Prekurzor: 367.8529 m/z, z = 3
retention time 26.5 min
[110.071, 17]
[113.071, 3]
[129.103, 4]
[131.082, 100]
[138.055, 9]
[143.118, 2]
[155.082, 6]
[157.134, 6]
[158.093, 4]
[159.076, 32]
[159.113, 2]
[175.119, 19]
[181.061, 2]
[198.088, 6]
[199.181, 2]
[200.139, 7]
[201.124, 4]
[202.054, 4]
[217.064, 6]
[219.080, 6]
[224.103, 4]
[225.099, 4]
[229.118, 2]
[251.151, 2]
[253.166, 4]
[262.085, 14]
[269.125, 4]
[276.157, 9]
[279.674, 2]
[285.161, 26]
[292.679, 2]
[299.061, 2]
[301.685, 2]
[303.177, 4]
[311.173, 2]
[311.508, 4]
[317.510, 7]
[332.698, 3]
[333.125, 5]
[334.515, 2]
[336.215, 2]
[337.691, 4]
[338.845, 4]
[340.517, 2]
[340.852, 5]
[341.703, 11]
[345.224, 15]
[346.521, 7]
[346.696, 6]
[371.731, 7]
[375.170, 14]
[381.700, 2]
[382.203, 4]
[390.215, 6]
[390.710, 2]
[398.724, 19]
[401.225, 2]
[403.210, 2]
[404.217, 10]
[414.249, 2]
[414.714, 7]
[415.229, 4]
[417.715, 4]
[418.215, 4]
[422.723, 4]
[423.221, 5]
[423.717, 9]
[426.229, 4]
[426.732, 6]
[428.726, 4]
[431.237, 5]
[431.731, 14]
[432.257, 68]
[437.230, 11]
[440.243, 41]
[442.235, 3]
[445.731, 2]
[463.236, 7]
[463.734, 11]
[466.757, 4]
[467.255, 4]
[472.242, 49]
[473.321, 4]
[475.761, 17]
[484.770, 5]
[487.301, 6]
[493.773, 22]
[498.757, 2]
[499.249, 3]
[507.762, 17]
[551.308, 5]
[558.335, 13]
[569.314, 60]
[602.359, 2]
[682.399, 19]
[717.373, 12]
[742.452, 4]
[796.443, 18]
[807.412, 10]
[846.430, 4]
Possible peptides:
#1 SAM(+15.99)NLHSGLR (confidence 0.99)
Mods: oxidation on M3; Molecular formula: C44H76N16O15S; Theoretical neutral mass: 1100.5397 Da; Matched intensity: 66%; Cleavages seen: 8 of 9; Observed mass: 1100.537 Da; Residues the ladder does not order: G8-L9
Peak identities:
110.071,imm. H
131.082,a2+
158.093,y1-NH3+
159.076,b2+
175.119,y1+
219.080,AM(+15.99) internal
225.099,HS internal
251.151,LH internal
262.085,M(+15.99)N internal
276.157,y5-H2O++
285.161,y5++
332.698,y6-H2O++
333.125,AM(+15.99)N internal
338.845,y9+++
341.703,y6++
345.224,y3+
346.521,precursor-CH4SO+++
375.170,M(+15.99)NL internal
390.215,y7-NH3++
398.724,y7++
414.249,y4-H2O+
415.229,y4-NH3+
432.257,y4+
440.243,y8-CH4SO++
463.236,y8-H2O++
463.734,y8-NH3++
472.242,y8++
475.761,y9-CH4SO++
498.757,y9-H2O++
499.249,y9-NH3++
507.762,y9++
551.308,y5-H2O+
569.314,y5+
682.399,y6+
796.443,y7+

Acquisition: Sample from Homo sapiens. Precursor fragmentation: HCD.